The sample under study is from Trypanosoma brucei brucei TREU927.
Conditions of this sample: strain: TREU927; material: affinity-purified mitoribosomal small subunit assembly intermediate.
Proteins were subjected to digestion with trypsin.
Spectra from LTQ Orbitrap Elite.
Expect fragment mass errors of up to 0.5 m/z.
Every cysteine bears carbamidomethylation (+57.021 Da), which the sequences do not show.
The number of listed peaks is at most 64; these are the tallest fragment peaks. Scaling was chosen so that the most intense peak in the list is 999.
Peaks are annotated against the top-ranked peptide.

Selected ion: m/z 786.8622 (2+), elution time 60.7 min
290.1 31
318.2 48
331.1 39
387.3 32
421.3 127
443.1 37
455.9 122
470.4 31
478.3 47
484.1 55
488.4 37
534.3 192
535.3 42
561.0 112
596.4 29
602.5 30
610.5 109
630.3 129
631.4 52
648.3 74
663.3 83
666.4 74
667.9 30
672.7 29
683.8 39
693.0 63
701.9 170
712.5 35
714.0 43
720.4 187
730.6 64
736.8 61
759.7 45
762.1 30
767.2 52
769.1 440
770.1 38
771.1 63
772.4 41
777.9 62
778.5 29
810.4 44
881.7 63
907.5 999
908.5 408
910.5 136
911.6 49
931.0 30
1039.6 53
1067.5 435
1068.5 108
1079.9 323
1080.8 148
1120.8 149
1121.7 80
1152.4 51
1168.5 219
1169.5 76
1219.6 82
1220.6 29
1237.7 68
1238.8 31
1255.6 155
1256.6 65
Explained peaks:
- 290.1: y2
- 318.2: b3
- 387.3: b4-H2O
- 421.3: y3
- 478.3: a5
- 488.4: b5-H2O
- 534.3: y4
- 535.3: y4 13C
- 648.3: b6-H2O
- 663.3: y5
- 666.4: b6
- 701.9: y11(2+)
- 810.4: y6
- 907.5: y7
- 908.5: y7 13C
- 910.5: b8
- 911.6: b8 13C
- 1039.6: b9
- 1067.5: y8
- 1068.5: y8 13C
- 1168.5: y9
- 1169.5: y9 13C
- 1255.6: y10
- 1256.6: y10 13C
Interpretation: LGFSTCPFELMDR 0.99
Modifications: only the fixed ones; Molecular formula: C69H105N17O21S2; Bond coverage: 10 of 12; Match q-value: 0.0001; Protein: 3-hydroxyacyl-CoA dehydrogenase C-terminal domain-containing protein (Tb10.6k15.1930, Q38AB1); Residues: 703-715; Taxon: Trypanosoma brucei; Precursor neutral mass: 1571.710 Da